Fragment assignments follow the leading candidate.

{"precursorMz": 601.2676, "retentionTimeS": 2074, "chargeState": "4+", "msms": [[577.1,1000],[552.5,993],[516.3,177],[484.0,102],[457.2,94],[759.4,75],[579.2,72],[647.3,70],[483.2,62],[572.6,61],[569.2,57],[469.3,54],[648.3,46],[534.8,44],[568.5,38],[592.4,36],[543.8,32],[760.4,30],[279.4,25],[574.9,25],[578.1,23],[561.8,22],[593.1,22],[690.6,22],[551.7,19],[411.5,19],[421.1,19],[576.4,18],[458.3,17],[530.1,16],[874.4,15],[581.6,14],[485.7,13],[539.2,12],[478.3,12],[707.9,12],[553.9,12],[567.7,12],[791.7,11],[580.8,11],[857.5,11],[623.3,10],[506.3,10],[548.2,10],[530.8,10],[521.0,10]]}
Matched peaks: 579.2: y10 2+, 484.0: y13 3+ +PGH, 516.3: y14 3+ +P, 759.4: b6-H3PO4, 577.1: parent-H3PO4 4+, 760.4: b6-H3PO4 13C
Peptide: (tmt)-GSNSDS(ph)PPGHPAPAPS(ph)PERR
Estimated probability: 75%
Other contenders: (tmt)-GS(ph)NSDSPPGHPAPAPS(ph)PERR (10%); (tmt)-GSNS(ph)DSPPGHPAPAPS(ph)PERR (5%)
Positional isomers that this scan does not fully resolve.
Source protein: Ankyrin repeat domain-containing protein 63 (Ankrd63, A2ARS0)
Location: 188-207
Precursor neutral mass: 2401.041 Da

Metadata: Source species: Mus musculus. Sample details: material: striatum; treatment: L-DOPA; extract: phosphopeptide enrichment (Fe-NTA). Digestion enzyme: trypsin. Mass spectrometer: Orbitrap Fusion. Fragmentation method: CID. Fragments were measured at unit resolution, so match them within 0.5 m/z.